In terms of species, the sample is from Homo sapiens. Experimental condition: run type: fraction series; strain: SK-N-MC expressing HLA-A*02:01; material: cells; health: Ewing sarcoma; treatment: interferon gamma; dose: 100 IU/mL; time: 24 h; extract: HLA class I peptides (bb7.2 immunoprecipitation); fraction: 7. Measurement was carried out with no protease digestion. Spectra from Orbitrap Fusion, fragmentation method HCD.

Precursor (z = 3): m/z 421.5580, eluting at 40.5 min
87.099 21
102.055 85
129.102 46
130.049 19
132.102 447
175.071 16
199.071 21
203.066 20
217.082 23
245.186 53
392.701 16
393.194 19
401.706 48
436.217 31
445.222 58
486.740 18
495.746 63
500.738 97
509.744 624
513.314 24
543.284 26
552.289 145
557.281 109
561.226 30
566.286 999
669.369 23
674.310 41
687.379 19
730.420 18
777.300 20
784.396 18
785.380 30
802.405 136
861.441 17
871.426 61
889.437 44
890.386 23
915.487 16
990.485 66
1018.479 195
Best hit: KLRDSSDSELL [99%]
Molecular formula: C52H91N15O21
Calculated monoisotopic mass: 1261.6514 Da
Mass error: +0.6 ppm
Share of listed intensity explained: 87%
Backbone bonds with an ion: 6 of 10
Matched peaks:
132.102: y1
245.186: y2
513.314: b4
687.379: b6
802.405: b7
401.706: b7²⁺
889.437: b8
445.222: b8²⁺
1018.479: b9
509.744: b9²⁺
566.286: b10²⁺
669.369: b6-H2O
784.396: b7-H2O
785.380: b7-NH3
392.701: b7-H2O²⁺
393.194: b7-NH3²⁺
871.426: b8-H2O
436.217: b8-H2O²⁺
500.738: b9-H2O²⁺
557.281: b10-H2O²⁺
861.441: a8
990.485: a9
175.071: int. SS
199.071: int. SE-H2O
203.066: int. DS
217.082: int. SE
102.055: E immonium